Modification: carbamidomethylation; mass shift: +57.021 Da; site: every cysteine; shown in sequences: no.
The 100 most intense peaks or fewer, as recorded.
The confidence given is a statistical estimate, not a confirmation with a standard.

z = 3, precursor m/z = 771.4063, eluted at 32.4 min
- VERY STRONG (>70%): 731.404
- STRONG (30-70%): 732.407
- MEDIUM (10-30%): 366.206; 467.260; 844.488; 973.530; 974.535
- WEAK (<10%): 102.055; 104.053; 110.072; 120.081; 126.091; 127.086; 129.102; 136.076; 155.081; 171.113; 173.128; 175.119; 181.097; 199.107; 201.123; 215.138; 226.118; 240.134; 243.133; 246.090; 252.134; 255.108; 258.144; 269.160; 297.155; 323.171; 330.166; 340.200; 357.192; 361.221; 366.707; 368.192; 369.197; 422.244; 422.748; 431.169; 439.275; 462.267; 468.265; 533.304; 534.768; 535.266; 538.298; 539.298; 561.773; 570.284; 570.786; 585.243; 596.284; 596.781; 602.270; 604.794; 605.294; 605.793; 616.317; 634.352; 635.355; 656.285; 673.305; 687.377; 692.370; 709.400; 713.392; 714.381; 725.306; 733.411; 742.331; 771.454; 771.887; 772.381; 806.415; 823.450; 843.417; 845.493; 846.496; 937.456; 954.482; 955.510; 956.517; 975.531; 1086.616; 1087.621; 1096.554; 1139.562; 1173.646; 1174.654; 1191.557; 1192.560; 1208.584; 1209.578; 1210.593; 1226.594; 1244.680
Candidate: GPAAAVAK[Carbamyl]NMNASLELPTATSVR
Confidence: highly likely
Other possibilities: none
Calculated mass: 2311.1954 Da
Error: +0.7 ppm
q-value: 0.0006
Protein's organism: Streptomyces coelicolor
Observed mass: 2311.197 Da
Order not fixed by the main ion series: G1-P2, N9-M10, S21-V22
Identified fragments: 102.055 E immonium, 104.053 M immonium, 127.086 a2, 155.081 b2, 171.113 internal-AV, 173.128 internal-SL-CO, 175.119 y1, 181.097 internal-PT-H2O, 199.107 internal-PT, 201.123 internal-SL, 215.138 internal-LE-CO, 226.118 b3, 240.134 internal-PAA, 243.133 internal-LE, 246.090 internal-NM, 269.160 a4, 297.155 b4, 330.166 internal-SLE, 340.200 a5, 361.221 y3, 366.206 y7++, 366.707 y7++ 13C, 368.192 b5, 369.197 b5 13C, 431.169 internal-NMNA, 462.267 y4, 467.260 b6, 468.265 b6 13C, 533.304 y5, 534.768 b11++, 535.266 b11++ 13C, 538.298 b7, 539.298 b7 13C, 561.773 b12-NH3++, 570.284 b12++, 570.786 b12++ 13C, 604.794 b13-H2O++, 605.294 b13-H2O++ 13C, 605.793 b13-H2O++ 13C2, 634.352 y6, 635.355 y6 13C, 692.370 b8-NH3, 709.400 b8, 713.392 y7-H2O, 714.381 y7-NH3, 731.404 y7, 732.407 y7 13C, 733.411 y7 13C2, 806.415 b9-NH3, 844.488 y8, 845.493 y8 13C, 846.496 y8 13C2, 937.456 b10-NH3, 954.482 b10, 973.530 y9, 974.535 y9 13C, 975.531 y9 13C2, 1086.616 y10, 1087.621 y10 13C, 1139.562 b12, 1173.646 y11, 1174.654 y11 13C, 1208.584 b13-H2O, 1209.578 b13-H2O 13C, 1226.594 b13, 1244.680 y12

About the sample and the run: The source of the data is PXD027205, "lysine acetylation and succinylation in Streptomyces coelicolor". Organism: Streptomyces coelicolor. The sample: strain: M145; material: mycelium cells; medium: TSB with 50 mM glucose; time: log phase, 2 days. The sample was digested using trypsin. Acquisition: HCD on Q Exactive HF-X.